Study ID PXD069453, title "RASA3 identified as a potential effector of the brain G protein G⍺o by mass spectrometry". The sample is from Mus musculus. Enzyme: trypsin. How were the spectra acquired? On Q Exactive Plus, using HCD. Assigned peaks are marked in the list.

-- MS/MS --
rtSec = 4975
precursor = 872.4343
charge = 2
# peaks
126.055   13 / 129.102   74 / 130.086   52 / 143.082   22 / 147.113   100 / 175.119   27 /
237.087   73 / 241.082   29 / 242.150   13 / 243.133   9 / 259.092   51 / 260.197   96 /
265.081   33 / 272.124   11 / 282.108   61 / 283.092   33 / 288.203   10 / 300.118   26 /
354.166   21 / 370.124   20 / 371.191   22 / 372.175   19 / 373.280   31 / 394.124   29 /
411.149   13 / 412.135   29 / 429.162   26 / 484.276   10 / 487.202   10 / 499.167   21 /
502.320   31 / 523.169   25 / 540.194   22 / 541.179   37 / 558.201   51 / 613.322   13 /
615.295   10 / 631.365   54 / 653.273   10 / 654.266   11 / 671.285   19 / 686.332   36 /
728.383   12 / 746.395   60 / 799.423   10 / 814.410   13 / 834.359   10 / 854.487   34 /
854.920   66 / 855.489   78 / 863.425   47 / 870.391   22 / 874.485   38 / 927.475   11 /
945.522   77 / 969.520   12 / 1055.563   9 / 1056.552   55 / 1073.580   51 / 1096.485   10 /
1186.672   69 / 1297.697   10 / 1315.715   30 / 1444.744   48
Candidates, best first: none found
Precursor neutral mass: 1742.854 Da